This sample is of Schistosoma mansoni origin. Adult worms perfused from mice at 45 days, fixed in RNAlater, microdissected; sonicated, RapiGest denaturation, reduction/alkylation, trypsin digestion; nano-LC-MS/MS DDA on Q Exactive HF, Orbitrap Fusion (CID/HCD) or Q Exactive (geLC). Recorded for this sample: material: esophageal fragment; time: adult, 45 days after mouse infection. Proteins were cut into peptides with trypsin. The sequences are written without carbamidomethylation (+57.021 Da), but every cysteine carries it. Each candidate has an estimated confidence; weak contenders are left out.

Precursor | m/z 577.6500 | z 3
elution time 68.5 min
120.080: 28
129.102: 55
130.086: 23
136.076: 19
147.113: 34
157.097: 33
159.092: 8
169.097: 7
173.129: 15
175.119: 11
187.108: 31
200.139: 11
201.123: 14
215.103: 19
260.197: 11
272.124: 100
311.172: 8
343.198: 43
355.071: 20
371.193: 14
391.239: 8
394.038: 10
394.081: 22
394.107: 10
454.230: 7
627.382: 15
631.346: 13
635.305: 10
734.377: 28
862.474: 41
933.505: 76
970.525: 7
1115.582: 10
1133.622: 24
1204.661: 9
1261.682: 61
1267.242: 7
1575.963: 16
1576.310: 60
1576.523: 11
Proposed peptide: VGDVVGASIAKVEDMIK
Posterior probability: 99%
Molecular formula: C75H131N19O25S; Monoisotopic mass: 1729.9284 Da; Mass error: -0.1 ppm; Matched intensity: 71%; Observed mass: 1729.928 Da; Order taken from the database: V1-G2, S8-I9, E13-D14
Assignments:
120.080: 28 none
129.102: 55 a2
130.086: 23 y1-NH3
136.076: 19 none
147.113: 34 y1
157.097: 33 b2
159.092: 8 none
169.097: 7 none
173.129: 15 internal SI-CO
175.119: 11 none
187.108: 31 internal DV-CO
200.139: 11 internal AK
201.123: 14 internal SI
215.103: 19 internal DV
260.197: 11 y2
272.124: 100 b3
311.172: 8 none
343.198: 43 a4
355.071: 20 none
371.193: 14 b4
391.239: 8 y3
394.038: 10 none
394.081: 22 none
394.107: 10 none
454.230: 7 none
627.382: 15 none
631.346: 13 y12++
635.305: 10 y5
734.377: 28 y6
862.474: 41 y7
933.505: 76 y8
970.525: 7 none
1115.582: 10 none
1133.622: 24 y10
1204.661: 9 y11
1261.682: 61 y12
1267.242: 7 none
1575.963: 16 none
1576.310: 60 none
1576.523: 11 none